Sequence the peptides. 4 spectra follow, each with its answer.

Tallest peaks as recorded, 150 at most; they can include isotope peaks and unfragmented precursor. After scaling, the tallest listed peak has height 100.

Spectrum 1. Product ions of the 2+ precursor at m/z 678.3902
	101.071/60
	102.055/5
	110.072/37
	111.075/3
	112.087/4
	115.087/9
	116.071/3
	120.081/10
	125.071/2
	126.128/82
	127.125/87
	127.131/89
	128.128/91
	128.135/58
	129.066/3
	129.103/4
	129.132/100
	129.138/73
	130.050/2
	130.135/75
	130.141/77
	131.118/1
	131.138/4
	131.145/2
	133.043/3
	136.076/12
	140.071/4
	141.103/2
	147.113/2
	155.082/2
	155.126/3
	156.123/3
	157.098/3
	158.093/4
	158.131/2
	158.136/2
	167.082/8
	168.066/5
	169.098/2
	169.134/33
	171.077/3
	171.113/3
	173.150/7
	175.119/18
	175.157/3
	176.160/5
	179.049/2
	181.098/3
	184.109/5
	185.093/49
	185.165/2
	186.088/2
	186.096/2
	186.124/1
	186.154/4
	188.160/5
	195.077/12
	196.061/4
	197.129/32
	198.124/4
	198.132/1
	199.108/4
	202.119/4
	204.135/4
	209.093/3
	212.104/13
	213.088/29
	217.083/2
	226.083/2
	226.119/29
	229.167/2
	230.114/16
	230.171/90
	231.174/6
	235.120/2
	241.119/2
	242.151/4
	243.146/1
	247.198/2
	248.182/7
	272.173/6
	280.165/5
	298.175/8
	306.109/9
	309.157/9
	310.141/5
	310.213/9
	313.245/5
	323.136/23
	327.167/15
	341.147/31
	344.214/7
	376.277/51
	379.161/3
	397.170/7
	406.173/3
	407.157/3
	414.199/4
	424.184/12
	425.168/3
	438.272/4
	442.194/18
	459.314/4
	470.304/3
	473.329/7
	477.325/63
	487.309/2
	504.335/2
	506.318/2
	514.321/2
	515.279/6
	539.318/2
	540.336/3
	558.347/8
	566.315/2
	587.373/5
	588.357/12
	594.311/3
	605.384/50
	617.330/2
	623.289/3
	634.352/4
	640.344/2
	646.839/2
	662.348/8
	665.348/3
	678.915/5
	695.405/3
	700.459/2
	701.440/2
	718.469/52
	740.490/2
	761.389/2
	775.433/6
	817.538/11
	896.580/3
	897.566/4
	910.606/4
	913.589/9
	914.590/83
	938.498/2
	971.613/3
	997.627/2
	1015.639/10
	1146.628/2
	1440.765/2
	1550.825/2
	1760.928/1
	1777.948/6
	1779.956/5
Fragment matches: y1 = 376.277, y2 = 477.325, y3 = 605.384, y4 = 718.469, y5 = 817.538, y6 = 914.590, y7 = 1015.639, b2 = 213.088, b3 = 341.147, b4 = 442.194, y2-H2O = 459.314, y3-H2O = 587.373, y3-NH3 = 588.357, y4-H2O = 700.459, y4-NH3 = 701.440, y6-H2O = 896.580, y6-NH3 = 897.566, y7-H2O = 997.627, b2-H2O = 195.077, b3-H2O = 323.136, b4-H2O = 424.184, b4-NH3 = 425.168, a2 = 185.093, a4 = 414.199, internal PV-CO = 169.134, internal TP-CO = 171.113, internal TP-H2O = 181.098, internal PV = 197.129, internal PQ-CO = 198.124, internal TP = 199.108, internal QT-CO = 202.119, internal QT-H2O = 212.104, internal PQ = 226.119, internal QT = 230.114, internal LQ = 242.151, internal TPV-H2O = 280.165, internal TPV = 298.175, internal PQT-H2O = 309.157, internal PVL = 310.213, internal PQT = 327.167, internal PVLQ = 438.272, internal PVLQT = 539.318, imm(Q) = 101.071, tag ion = 230.171, reporter = 126.128, reporter = 127.125, reporter = 127.131, reporter = 128.128, reporter = 128.135, reporter = 129.132, reporter = 129.138, reporter = 130.135, reporter = 130.141, reporter = 131.138, reporter = 131.145, a2 13C = 186.096, internal PV 13C = 198.132, tag ion 13C = 231.174
Possible sequences:
* DPQTPVLQTK[TMT6plex] [0.99]
Mods: a TMT 6/10/11-plex tag on K10 | Error: -0.1 ppm | Share of listed intensity explained: 81% | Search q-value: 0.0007 | Protein's organism: Homo sapiens

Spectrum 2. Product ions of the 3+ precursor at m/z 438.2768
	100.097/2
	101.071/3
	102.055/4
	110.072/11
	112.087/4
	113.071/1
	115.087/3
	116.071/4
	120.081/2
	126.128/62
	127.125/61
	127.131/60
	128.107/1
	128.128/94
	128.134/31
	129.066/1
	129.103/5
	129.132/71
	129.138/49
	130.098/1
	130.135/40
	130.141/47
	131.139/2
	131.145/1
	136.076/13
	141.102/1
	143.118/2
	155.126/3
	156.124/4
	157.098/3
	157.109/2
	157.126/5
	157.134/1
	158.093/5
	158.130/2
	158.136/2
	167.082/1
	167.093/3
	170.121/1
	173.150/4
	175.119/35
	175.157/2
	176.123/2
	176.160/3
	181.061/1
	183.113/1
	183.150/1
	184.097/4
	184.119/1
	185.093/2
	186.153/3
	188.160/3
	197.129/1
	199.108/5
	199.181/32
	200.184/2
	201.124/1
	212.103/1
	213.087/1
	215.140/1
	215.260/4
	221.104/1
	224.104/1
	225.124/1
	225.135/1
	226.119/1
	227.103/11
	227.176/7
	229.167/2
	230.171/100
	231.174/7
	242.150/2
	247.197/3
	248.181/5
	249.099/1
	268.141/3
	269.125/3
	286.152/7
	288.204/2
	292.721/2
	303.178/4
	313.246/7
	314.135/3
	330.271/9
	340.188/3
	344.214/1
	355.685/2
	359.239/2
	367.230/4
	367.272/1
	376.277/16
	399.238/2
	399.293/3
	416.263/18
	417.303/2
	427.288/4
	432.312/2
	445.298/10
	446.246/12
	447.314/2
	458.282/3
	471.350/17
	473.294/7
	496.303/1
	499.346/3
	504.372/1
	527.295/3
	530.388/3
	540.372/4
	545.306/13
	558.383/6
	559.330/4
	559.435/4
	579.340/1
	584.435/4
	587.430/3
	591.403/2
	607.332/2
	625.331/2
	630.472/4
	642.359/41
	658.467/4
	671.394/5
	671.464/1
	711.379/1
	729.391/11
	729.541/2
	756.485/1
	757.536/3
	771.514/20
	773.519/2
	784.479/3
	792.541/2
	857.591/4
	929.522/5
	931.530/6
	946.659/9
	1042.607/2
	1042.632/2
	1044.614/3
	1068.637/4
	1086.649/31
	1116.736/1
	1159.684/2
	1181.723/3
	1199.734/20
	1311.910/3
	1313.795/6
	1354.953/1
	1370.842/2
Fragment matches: y1 = 175.119, y2 = 303.178, y3 = 416.263, y4 = 545.306, y5 = 642.359, y6 = 729.391, y7 = 1086.649, y8 = 1199.734, b2 = 227.176, b3 = 584.435, b3^2+ = 292.721, b4 = 671.464, y1-H2O = 157.109, y1-NH3 = 158.093, y2-NH3 = 286.152, y3-NH3 = 399.238, y4-H2O = 527.295, y5-NH3 = 625.331, y6-H2O = 711.379, y7-H2O = 1068.637, y8-H2O = 1181.723, a2 = 199.181, internal SPE = 314.135, internal PEI = 340.188, internal LK[TMT6plex]S-H2O = 540.372, internal LK[TMT6plex]S = 558.383, internal K[TMT6plex]SPE = 671.394, imm(Q) = 101.071, imm(E) = 102.055, imm(R-NH3) = 112.087, tag ion = 230.171, reporter = 126.128, reporter = 127.125, reporter = 127.131, reporter = 128.128, reporter = 128.134, reporter = 129.132, reporter = 129.138, reporter = 130.135, reporter = 130.141, reporter = 131.139, reporter = 131.145, y1 13C = 176.123, a2 13C = 200.184, tag ion 13C = 231.174
Possible sequences:
* ILK[TMT6plex]SPEIQR [0.99]
Mods: a TMT 6/10/11-plex tag on K3 | Error: +0.6 ppm | Share of listed intensity explained: 71% | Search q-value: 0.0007 | Protein's organism: Homo sapiens

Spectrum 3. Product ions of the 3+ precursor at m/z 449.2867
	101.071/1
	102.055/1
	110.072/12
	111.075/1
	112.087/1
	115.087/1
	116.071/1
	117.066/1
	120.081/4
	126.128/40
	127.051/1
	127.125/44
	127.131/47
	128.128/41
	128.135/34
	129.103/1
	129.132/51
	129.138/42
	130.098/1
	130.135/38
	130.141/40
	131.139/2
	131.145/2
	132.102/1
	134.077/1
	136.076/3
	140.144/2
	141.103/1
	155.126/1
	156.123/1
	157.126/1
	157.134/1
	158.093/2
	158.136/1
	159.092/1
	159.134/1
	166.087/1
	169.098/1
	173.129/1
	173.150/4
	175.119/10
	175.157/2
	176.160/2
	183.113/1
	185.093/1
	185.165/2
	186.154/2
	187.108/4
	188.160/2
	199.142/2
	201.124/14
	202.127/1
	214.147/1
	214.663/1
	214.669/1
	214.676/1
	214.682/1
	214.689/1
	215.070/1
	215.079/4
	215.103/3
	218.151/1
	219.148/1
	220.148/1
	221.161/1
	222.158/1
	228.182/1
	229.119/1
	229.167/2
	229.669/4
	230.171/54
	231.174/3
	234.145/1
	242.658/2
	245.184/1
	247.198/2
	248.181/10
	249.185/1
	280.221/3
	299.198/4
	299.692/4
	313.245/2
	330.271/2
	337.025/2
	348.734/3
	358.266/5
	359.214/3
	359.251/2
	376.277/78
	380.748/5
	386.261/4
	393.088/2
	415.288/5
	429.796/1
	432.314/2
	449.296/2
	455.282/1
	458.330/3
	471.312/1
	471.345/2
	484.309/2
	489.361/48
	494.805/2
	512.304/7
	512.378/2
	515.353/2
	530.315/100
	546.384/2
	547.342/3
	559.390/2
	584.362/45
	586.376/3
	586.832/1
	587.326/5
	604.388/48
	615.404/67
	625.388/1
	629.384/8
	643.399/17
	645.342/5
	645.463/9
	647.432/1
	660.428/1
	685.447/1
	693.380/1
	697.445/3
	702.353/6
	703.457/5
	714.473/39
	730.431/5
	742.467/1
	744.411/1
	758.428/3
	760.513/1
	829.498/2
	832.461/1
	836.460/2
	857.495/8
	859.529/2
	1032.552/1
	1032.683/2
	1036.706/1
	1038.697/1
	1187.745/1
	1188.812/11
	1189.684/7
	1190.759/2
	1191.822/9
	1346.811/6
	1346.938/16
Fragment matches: y1 = 376.277, y2 = 489.361, y2^2+ = 245.184, y3 = 604.388, y4 = 703.457, b2 = 415.288, b3 = 530.315, b4 = 643.399, b5 = 742.467, b6 = 857.495, y1-H2O = 358.266, y1-NH3 = 359.251, y3-H2O = 586.376, y4-H2O = 685.447, b2-H2O^2+ = 199.142, b3-H2O = 512.304, b4-H2O = 625.388, a1 = 330.271, a4 = 615.404, a5 = 714.473, a6 = 829.498, internal VD-CO = 187.108, internal DI-CO = 201.124, internal VD = 215.103, internal DI = 229.119, tag ion = 230.171, reporter = 126.128, reporter = 127.125, reporter = 127.131, reporter = 128.128, reporter = 128.135, reporter = 129.132, reporter = 129.138, reporter = 130.135, reporter = 130.141, reporter = 131.139, reporter = 131.145, internal DI-CO 13C = 202.127, tag ion 13C = 231.174
Possible sequences:
* K[TMT6plex]GDIVDIK[TMT6plex] [0.90]
* [TMT6plex]-KGDIVDIK[TMT6plex] [0.05]
These differ only in where the modification sits.
Mods: a TMT 6/10/11-plex tag on K1 and a TMT 6/10/11-plex tag on K8 | Error: +0.0 ppm | Share of listed intensity explained: 74% | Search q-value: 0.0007 | Protein's organism: Homo sapiens

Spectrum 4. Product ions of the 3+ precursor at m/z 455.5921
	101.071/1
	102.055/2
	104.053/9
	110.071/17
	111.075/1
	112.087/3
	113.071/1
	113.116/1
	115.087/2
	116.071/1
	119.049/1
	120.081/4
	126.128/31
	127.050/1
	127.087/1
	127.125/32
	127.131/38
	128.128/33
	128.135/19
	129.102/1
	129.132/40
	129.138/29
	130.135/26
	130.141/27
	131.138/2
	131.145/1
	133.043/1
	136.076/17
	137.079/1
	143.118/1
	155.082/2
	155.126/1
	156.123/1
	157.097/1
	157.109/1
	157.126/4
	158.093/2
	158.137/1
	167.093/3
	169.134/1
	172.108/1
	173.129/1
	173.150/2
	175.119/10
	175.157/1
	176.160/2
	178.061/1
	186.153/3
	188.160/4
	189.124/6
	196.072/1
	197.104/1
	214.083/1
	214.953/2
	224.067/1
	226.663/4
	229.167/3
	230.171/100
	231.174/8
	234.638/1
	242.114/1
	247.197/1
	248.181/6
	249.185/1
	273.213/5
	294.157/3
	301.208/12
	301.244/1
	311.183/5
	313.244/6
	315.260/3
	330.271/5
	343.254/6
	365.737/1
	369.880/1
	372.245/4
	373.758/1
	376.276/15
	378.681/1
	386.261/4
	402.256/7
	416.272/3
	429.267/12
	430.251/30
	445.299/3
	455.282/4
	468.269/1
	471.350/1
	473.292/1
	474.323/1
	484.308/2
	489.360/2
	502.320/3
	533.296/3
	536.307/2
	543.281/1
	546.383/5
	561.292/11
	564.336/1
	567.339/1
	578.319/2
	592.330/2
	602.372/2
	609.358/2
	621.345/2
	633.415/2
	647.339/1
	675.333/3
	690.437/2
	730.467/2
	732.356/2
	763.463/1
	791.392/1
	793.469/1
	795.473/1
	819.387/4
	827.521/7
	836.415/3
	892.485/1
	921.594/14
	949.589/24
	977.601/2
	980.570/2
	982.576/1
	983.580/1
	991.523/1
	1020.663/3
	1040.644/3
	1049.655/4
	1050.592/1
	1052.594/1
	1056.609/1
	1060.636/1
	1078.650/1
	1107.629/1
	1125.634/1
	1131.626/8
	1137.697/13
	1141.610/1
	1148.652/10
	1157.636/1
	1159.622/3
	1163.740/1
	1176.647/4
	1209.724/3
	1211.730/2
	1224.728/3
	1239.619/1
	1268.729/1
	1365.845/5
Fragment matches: y2 = 189.124, y3 = 546.383, y4 = 633.415, y5 = 690.437, y7^2+ = 468.269, b1 = 301.208, b2 = 430.251, b3 = 561.292, b4 = 675.333, b5 = 732.356, b6 = 819.387, b7 = 1176.647, b3-H2O = 543.281, b7-NH3 = 1159.622, a1 = 273.213, a2 = 402.256, a3 = 533.296, a4 = 647.339, a6 = 791.392, a7 = 1148.652, internal GSK[TMT6plex]-H2O = 484.308, internal GSK[TMT6plex] = 502.320, imm(E) = 102.055, imm(M) = 104.053, tag ion = 230.171, reporter = 126.128, reporter = 127.125, reporter = 127.131, reporter = 128.128, reporter = 128.135, reporter = 129.132, reporter = 129.138, reporter = 130.135, reporter = 130.141, reporter = 131.138, reporter = 131.145, tag ion 13C = 231.174
Possible sequences:
* [TMT6plex]-AEMNGSK[TMT6plex]LG [0.99]
Mods: a TMT 6/10/11-plex tag on the N-terminus and a TMT 6/10/11-plex tag on K7 | Error: +0.7 ppm | Share of listed intensity explained: 61% | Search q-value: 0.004 | Protein's organism: Homo sapiens | Specificity: one end was not made by the enzyme

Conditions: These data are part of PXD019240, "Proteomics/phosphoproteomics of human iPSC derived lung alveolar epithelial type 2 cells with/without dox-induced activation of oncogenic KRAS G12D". Sample from Homo sapiens. Human iPSC-derived alveolar epithelial type 2 cells (iAEC2s) engineered with a doxycycline-inducible oncogenic KRAS G12D cassette were used to model the earliest events of lung adenocarcinoma initiation. Dox-exposed and vehicle-exposed cells were compared by TMT-labelled deep proteomics and phosphoproteomics; all eight samples were pooled in one TMT set, so every run holds both conditions. Protease used: trypsin. The experiment used Q Exactive HF-X as its mass spectrometer. Multiply charged fragments may be listed at their singly charged m/z, since the data were charge-deconvoluted.